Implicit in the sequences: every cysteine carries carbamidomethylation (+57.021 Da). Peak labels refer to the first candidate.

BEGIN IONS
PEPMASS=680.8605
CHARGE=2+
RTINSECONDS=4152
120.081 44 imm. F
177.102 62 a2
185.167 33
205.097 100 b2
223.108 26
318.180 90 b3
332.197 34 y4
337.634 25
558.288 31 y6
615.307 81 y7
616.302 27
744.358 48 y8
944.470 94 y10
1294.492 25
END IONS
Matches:
1. GFLVSLEGPEGAGK, 0.99
PTMs: none; Theoretical neutral mass: 1359.7034 Da; Mass error: +2.2 ppm; Intensity explained: 81%; Bond coverage: 7 of 13; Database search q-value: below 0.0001; Protein match: Thymidylate kinase (tmk, Q04KZ0); Protein positions: 4-17; Protein's organism: Streptococcus pneumoniae; Precursor neutral mass: 1359.706 Da; Residues the ladder does not order: G1-F2, S5-L6, P9-E10, G11-K14

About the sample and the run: Species in the dataset: Streptococcus pneumoniae TIGR4 and Streptococcus pneumoniae D39. Recorded for this sample: strain: D39; genotype: wild type; material: cell lysate; extract: size-exclusion fractions 4-5, >10 kDa, SDS-PAGE band. Protein cleavage by trypsin. Measured on Q Exactive HF.